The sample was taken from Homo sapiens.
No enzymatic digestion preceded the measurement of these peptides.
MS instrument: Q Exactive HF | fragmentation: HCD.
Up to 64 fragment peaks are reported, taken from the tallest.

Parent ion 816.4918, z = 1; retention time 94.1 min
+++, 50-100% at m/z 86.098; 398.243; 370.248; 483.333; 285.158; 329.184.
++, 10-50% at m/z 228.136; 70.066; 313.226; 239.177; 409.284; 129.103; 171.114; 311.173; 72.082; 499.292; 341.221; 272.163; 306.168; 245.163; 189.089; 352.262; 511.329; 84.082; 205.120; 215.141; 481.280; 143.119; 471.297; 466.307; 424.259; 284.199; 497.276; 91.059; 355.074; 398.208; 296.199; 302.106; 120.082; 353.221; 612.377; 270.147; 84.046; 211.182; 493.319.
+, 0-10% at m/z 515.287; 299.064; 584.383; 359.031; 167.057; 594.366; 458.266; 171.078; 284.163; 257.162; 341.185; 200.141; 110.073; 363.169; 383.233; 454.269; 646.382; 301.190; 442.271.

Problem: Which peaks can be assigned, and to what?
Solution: Imm-L/I (86.098) | b5 (398.243) | a5 (370.248) | a6 (483.333) | int. GGLT (329.184) | int. IGG (228.136) | a4 (313.226) | b2 (171.114) | Imm-V (72.082) | b4 (341.221) | int. GLT (272.163) | y3 (306.168) | b6 (511.329) | y2 (205.120) | a2 (143.119) | b3 (284.199) | b7 (612.377) | b6-H2O (493.319) | y6-H2O (515.287) | a7 (584.383) | b7-H2O (594.366) | y5-H2O (458.266) | y7 (646.382)

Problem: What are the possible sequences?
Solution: GIIGGLTSV
Estimated probability: 0.98